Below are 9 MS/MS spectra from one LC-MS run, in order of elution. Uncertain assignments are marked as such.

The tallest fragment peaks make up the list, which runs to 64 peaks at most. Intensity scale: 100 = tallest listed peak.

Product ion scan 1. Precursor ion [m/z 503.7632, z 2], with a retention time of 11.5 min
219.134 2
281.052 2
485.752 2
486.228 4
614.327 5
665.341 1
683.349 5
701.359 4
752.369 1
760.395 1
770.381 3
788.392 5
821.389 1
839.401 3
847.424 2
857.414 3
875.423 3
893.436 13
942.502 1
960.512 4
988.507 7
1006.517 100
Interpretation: no reliable match

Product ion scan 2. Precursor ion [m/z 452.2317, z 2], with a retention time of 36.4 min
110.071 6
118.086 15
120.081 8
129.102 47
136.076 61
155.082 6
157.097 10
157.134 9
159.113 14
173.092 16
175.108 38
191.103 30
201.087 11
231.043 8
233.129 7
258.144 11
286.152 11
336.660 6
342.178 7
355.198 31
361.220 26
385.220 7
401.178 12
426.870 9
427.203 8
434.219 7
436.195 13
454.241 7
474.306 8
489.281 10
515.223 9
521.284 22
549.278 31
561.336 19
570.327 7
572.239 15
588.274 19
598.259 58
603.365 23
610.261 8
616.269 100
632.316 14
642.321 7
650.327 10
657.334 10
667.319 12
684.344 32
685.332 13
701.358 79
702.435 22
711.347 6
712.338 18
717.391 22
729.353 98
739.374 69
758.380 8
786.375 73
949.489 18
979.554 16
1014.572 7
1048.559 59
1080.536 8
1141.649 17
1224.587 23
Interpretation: REDGGTLGV (prob. 98%)
Error: +3.4 ppm; Intensity explained: 38%
What each peak is: 118.086 y1 | 157.097 y2-H2O | 175.108 y2 | 286.152 b2 | 401.178 b3 | 515.223 b5 | 588.274 a6 | 598.259 b6-H2O | 616.269 b6 | 701.358 a7 | 711.347 b7-H2O | 729.353 b7 | 758.380 a8 | 786.375 b8

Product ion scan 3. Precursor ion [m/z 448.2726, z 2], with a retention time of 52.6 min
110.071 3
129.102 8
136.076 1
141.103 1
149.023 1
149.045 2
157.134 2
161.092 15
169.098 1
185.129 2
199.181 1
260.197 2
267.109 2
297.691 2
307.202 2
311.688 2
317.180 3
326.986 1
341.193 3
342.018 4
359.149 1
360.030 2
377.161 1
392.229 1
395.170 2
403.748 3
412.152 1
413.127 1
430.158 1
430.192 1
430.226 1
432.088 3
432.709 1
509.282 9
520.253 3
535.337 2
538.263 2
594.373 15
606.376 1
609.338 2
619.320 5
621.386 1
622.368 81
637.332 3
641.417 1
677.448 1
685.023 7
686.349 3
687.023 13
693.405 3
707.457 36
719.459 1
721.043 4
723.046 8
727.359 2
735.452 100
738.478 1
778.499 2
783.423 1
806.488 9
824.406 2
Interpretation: [+42.0106]-ARAAPLLAA (prob. 80%)
What each peak is: 141.103 internal-AP-CO | 157.134 internal-LA-CO | 161.092 y2 | 169.098 internal-AP | 185.129 internal-LA | 311.688 b6++ | 341.193 b3 | 403.748 b8++ | 509.282 b5 | 594.373 a6 | 622.368 b6 | 707.457 a7 | 735.452 b7 | 778.499 a8 | 806.488 b8

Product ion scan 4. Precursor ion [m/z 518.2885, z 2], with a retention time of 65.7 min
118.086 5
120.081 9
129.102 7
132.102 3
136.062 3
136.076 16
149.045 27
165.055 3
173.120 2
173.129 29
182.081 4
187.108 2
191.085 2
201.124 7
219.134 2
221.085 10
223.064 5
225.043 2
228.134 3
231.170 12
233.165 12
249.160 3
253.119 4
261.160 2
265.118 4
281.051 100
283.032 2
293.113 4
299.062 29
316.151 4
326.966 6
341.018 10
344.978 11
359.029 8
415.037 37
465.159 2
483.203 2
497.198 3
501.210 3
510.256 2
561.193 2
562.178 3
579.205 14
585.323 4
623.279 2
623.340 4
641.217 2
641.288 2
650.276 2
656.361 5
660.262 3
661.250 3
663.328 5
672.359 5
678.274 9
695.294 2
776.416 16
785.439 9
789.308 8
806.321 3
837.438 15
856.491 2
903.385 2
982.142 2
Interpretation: unassigned

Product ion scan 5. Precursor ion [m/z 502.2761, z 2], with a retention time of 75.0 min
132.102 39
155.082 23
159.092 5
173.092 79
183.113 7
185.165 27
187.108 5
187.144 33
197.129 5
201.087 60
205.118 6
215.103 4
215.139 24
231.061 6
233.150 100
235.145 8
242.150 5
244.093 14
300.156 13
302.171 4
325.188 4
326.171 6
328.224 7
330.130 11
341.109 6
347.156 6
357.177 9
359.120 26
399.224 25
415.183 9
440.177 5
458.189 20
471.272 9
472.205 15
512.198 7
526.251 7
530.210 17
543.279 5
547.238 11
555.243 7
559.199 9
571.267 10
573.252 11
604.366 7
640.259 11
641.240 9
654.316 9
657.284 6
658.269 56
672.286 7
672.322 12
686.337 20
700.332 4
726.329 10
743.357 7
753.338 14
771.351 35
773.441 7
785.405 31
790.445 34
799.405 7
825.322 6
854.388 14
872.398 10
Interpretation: no reliable match

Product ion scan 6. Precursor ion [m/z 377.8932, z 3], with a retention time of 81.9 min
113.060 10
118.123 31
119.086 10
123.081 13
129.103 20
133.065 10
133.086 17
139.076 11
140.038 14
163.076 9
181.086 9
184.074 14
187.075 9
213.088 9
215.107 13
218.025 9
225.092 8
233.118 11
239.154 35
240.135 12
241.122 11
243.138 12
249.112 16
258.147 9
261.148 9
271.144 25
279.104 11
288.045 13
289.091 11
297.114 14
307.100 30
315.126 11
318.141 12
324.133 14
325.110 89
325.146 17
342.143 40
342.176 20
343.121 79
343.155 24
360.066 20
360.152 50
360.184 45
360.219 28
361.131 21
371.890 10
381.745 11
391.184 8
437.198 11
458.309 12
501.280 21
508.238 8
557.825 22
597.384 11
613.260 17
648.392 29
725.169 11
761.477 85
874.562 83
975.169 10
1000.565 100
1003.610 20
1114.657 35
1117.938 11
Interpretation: QELFRLRGI (prob. 80%)
What each peak is: 371.890 precursor-H2O+++ | 458.309 y4 | 597.384 y5-NH3 | 761.477 y6 | 874.562 y7 | 1000.565 b8 | 1003.610 y8

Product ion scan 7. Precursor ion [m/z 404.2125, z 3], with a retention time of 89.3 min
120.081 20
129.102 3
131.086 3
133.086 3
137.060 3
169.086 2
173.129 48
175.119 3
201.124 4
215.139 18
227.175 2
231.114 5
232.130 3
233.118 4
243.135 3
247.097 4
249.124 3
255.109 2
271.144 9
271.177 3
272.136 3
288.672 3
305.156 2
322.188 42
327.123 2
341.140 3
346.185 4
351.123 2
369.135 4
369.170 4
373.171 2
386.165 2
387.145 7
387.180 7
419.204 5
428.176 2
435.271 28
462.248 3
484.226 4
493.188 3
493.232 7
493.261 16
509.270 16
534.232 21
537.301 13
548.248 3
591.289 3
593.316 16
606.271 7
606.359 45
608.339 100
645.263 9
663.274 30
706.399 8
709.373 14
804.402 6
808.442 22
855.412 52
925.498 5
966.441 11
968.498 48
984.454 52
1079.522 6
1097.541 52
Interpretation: ILEFDRDFR (prob. 95%)
Error: +1.2 ppm; Intensity explained: 34%; Taxon: Homo sapiens
What each peak is: 120.081 immonium F | 175.119 y1 | 227.175 b2 | 322.188 y2 | 419.204 y3-H2O | 534.232 internal-FDRD | 548.248 internal-EFDR | 593.316 y4 | 855.412 y6 | 966.441 y7-H2O | 984.454 y7 | 1079.522 y8-H2O | 1097.541 y8

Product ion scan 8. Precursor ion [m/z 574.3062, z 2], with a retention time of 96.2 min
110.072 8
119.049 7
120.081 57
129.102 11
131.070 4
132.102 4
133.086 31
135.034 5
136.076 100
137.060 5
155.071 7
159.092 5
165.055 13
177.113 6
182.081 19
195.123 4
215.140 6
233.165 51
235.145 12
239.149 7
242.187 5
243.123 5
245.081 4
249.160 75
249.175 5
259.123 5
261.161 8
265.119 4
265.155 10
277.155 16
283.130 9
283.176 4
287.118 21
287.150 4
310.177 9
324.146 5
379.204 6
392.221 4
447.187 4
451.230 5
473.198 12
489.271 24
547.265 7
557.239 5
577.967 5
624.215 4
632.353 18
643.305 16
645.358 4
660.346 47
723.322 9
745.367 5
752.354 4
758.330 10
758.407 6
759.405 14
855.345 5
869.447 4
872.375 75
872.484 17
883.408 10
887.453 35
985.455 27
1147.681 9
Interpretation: none found

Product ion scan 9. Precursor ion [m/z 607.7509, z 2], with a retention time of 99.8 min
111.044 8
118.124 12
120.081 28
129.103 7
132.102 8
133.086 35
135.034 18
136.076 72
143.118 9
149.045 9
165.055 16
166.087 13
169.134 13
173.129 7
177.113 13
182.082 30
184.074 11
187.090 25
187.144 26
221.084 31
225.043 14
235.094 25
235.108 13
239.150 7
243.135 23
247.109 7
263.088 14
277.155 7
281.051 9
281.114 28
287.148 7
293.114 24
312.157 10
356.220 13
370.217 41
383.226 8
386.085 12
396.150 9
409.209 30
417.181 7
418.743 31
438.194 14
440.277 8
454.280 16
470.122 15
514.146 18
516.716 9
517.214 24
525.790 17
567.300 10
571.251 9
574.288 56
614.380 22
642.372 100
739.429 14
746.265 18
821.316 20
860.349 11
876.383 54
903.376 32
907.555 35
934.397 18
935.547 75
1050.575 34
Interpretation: not identified
A peptide near this m/z would explain some peaks: APFRGLPPVDF [z=2] - 166.087 y1 | 281.114 y2 | 574.288 y5 | 642.372 b6 | 739.429 b7 | 935.547 b9 | 1050.575 b10

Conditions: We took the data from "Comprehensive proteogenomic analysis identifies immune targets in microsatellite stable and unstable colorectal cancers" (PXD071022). The sample originates from Homo sapiens. Conditions of this sample: material: primary tumor tissue (large intestine); clinical group: mucinous adenocarcinoma; extract: HLA class I peptides (W6/32 immunoprecipitation). No enzymatic digestion preceded the measurement of these peptides. Acquisition was done on Orbitrap Ascend.